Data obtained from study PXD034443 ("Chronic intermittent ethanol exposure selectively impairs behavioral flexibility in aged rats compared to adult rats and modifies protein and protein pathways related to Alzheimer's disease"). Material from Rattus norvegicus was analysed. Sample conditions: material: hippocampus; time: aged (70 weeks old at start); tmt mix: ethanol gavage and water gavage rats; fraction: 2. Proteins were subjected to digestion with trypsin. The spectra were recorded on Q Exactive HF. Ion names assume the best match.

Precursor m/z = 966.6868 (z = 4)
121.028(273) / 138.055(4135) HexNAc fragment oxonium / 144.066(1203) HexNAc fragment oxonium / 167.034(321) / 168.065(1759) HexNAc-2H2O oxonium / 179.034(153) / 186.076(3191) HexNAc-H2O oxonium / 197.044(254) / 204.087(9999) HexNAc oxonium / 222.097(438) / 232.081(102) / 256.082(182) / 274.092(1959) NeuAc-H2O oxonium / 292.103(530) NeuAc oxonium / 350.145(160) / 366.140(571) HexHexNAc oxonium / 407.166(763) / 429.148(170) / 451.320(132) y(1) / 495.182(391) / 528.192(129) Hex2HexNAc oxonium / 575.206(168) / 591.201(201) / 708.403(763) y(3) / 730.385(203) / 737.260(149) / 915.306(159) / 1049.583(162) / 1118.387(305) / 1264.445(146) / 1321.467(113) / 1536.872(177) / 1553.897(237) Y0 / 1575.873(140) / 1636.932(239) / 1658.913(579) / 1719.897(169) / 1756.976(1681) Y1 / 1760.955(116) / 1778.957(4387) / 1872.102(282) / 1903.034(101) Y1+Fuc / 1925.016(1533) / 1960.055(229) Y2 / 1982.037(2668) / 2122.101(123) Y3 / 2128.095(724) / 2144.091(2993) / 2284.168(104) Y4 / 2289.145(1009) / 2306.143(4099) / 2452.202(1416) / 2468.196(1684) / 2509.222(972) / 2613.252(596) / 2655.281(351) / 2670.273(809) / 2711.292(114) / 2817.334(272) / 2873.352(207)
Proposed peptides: {"(+304.21)-GGN(+2309.80)VTLPC(+57.02)K(+304.21)": "90%"}
Share of listed intensity explained: 47%
Bonds covered: 2 of 8
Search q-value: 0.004
From protein: Hyaluronan and proteoglycan link protein 1 (Hapln1, P03994)
Organism: Rattus norvegicus